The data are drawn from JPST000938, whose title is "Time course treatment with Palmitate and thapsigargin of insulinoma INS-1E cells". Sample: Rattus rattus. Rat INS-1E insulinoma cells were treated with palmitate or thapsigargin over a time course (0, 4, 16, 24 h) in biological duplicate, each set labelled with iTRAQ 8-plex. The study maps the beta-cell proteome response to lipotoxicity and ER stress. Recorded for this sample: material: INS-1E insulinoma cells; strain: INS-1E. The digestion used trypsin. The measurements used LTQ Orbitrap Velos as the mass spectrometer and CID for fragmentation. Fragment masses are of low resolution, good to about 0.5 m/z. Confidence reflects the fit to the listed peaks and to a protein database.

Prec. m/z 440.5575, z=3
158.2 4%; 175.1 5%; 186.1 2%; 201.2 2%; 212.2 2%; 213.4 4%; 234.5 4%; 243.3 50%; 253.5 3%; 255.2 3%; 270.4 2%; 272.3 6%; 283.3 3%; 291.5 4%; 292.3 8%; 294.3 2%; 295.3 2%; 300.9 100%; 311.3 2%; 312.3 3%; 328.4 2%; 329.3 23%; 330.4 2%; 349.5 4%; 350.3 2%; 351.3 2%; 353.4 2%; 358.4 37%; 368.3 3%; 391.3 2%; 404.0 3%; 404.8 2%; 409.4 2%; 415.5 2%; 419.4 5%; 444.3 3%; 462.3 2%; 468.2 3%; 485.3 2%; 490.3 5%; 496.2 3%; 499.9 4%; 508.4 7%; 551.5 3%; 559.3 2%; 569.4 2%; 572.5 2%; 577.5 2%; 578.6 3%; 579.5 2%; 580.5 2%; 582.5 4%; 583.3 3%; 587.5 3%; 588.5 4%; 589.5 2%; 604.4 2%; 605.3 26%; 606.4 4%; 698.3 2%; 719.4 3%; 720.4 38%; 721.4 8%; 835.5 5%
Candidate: [iTRAQ8plex]-NADDDRGPR (99%)
PTMs: an iTRAQ 8-plex tag on the N-terminus | Monoisotopic mass: 1318.6532 Da | Error: -1.9 ppm | Share of listed intensity explained: 71% | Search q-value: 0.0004 | From protein: Eukaryotic translation initiation factor 3 subunit A (Eif3a, Q1JU68) | Protein positions: 1072-1080 | Neutral mass: 1318.651 Da
Explained peaks: 158.2 = y1-NH3, 175.1 = y1, 243.3 = y4++, 255.2 = y2-NH3, 272.3 = y2, 300.9 = y5++, 312.3 = y3-NH3, 329.3 = y3, 358.4 = y6++, 419.4 = b1, 485.3 = y4, 490.3 = b2, 605.3 = b3, 606.4 = b3 13C, 720.4 = b4, 721.4 = b4 13C, 835.5 = b5